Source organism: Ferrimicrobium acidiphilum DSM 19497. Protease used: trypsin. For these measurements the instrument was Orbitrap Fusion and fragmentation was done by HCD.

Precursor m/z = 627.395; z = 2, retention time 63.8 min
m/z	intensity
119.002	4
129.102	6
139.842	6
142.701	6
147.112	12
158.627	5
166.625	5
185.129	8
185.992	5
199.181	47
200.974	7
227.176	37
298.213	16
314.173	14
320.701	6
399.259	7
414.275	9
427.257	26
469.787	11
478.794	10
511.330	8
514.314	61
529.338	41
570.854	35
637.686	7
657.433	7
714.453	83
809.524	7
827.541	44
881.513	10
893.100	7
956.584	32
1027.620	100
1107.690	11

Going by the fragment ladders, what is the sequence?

The precursor is at m/z 627.395, its charge is 2+, and its neutral mass is 1252.775 Da.

y series, C-terminal end first, starting from the mass of water plus a proton (19.018):
y1 147.112: +128.094 = K
y? 529.338: +382.226 = an open gap
y? 657.433: +128.095 = K
y? 714.453: +57.020 = G
y? 827.541: +113.088 = L/I
y? 956.584: +129.043 = E
y? 1027.620: +71.036 = A
From the end of the y ladder to the whole peptide (MH+): 226.16 = perhaps L/I + L/I

Starting from a proton (1.007), the b series reads from the N-terminus:
b2 227.176: +226.169 = perhaps L/I + L/I
b3 298.213: +71.037 = A
b4 427.257: +129.044 = E
b? 1107.690: +680.433 = an open gap
(MH+ - H2O) less the final b ion: 128.08 = K

Putting the steps together: {226.169}AELGK{382.226}K. This is not a full sequence. Any L could be I.

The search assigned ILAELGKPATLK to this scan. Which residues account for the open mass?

Gap 226.169 -> IL (226.168)
Gap 382.226 -> PATL (382.222)
The peptide's calculated mass is 1252.775 Da.

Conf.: almost certain
Fragment annotation: [(129.102, "y1-H2O+"), (147.112, "y1+"), (185.129, "int(LA)"), (199.181, "a2+"), (227.176, "b2+"), (298.213, "b3+"), (314.173, "int(LAE)"), (399.259, "a4+"), (414.275, "y8++"), (427.257, "b4+"), (469.787, "y9-H2O++"), (478.794, "y9++"), (511.330, "y5-H2O+"), (514.314, "y10++"), (529.338, "y5+"), (570.854, "y11++"), (657.433, "y6+"), (714.453, "y7+"), (809.524, "y8-H2O+"), (827.541, "y8+"), (956.584, "y9+"), (1027.620, "y10+"), (1107.690, "b11+")]